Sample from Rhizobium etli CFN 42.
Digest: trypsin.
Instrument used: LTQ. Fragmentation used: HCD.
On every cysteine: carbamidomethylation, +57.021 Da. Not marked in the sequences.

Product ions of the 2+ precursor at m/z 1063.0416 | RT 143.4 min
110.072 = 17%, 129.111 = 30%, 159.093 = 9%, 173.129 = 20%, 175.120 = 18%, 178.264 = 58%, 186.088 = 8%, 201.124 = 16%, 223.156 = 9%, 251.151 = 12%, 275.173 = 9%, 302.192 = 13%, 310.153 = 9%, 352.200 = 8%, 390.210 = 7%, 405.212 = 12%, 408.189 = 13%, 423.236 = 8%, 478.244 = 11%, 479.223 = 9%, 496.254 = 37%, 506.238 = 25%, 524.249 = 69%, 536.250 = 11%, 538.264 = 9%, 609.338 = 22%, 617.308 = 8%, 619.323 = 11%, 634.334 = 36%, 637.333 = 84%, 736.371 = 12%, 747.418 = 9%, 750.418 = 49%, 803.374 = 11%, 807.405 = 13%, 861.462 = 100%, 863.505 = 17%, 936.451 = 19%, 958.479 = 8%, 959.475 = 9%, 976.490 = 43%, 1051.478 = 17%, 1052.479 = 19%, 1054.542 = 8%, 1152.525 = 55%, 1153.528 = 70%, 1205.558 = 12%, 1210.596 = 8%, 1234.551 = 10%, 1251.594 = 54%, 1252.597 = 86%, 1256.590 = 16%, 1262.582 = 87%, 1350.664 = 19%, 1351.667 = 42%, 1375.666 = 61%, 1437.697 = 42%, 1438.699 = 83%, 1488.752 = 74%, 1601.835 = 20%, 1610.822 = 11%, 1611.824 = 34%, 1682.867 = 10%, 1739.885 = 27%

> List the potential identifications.
#1 VDATHIIIGNDN(+0.98)NLPFSAGR 0.98

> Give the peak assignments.
y1: 175.120
y4: 390.210
y6: 634.334
y7: 747.418
y8: 861.462
y9: 976.490
y11: 1205.558
y12: 1262.582
y13: 1375.666
y14: 1488.752
y15: 1601.835
b5: 524.249
b6: 637.333
b7: 750.418
b8: 863.505
y6-NH3: 617.308
y9-H2O: 958.479
y14-NH3++: 736.371
b5-H2O: 506.238
b6-H2O: 619.323
a5: 496.254
a6: 609.338
internal HI-CO: 223.156
internal HI: 251.151
internal ATH: 310.153
internal THI: 352.200
internal ATHI: 423.236
H immonium: 110.072
y9-H2O isotope: 959.475

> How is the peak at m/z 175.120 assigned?
That's y1 at m/z 175.120, in other words the last residue (R), charge 1+.